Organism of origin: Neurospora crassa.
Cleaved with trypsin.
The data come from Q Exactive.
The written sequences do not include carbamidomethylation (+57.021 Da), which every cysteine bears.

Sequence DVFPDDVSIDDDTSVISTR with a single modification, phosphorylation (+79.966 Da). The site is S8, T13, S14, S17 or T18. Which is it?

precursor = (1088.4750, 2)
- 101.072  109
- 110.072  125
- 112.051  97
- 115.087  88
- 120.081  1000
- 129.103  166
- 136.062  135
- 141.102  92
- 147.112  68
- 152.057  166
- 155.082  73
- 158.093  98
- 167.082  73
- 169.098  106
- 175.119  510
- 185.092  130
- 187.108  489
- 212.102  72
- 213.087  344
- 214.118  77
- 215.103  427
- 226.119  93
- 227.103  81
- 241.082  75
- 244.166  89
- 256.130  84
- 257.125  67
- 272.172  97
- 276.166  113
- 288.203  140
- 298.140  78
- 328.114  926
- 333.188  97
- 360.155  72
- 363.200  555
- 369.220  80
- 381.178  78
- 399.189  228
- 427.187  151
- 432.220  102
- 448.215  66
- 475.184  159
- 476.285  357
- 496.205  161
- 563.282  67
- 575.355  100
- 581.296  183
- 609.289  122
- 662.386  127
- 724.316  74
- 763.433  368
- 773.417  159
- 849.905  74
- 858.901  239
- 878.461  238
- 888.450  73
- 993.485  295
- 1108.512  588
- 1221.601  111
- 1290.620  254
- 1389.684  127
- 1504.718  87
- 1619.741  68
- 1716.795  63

So it is S8: DVFPDDVS(+79.97)IDDDTSVISTR. On the basis of y7 at 763.433, y9 at 993.485 and y10 at 1108.512, the site that fits is S8, not T13. Ion(s) y7 at 763.433, y9 at 993.485 and y10 at 1108.512: match for S8, no match for S14. For y3 at 363.200, y7 at 763.433 and y10 at 1108.512, S8 gives a match and placement on S17 gives none.

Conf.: 0.99
Peak annotations:
ion	m/z
imm. F	120.081
y1-17	158.093
y1	175.119
internal PD-28	185.092
a2	187.108
internal PD	213.087
b2	215.103
y2	276.166
internal PDD	328.114
internal FPD	360.155
y3	363.200
internal PDDV	427.187
internal FPDD	475.184
y4	476.285
y5	575.355
y6	662.386
y7	763.433
y16-98^2	858.901
y8	878.461
y9	993.485
y10	1108.512
y11	1221.601
y12-98	1290.620
y13-98	1389.684
y14-98	1504.718
y15-98	1619.741
y16-98	1716.795